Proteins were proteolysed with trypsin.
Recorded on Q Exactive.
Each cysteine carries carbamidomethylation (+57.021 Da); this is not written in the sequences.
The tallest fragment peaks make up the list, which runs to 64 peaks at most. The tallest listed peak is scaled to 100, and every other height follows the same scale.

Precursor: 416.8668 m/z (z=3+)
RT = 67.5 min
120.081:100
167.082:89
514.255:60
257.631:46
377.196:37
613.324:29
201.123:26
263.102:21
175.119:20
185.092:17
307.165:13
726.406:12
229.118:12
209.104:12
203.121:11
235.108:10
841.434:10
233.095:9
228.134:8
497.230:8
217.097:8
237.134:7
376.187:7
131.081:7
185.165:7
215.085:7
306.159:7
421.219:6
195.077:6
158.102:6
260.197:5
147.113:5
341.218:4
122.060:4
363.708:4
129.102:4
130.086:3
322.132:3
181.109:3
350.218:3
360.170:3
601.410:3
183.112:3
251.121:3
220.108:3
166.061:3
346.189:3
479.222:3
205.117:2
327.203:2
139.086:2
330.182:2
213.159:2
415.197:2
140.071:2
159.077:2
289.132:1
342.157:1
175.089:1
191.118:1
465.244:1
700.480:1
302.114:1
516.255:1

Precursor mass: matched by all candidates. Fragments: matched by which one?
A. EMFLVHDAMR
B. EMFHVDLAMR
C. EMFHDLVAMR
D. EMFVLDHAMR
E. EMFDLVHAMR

Pick E, EMFDLVHAMR.

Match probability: 99%
Matched peaks:
120.08  immonium F
514.26  y(4)
257.63  y(4)++
377.20  y(3)
613.32  y(5)
201.12  int(DL-CO)
263.10  int(FD)
175.12  y(1)
307.17  y(5)++
726.41  y(6)
229.12  int(DL)
209.10  int(HA)
235.11  int(FD-CO)
841.43  y(7)
233.10  a(2)
497.23  y(4)-NH3
237.13  int(VH)
376.19  int(FDL)
185.17  int(LV-CO)
306.16  y(2)
421.22  y(7)++
363.71  y(6)++
181.11  int(HA-CO)
350.22  int(LVH)
360.17  y(3)-NH3
213.16  int(LV)
289.13  y(2)-NH3
465.24  int(DLVH)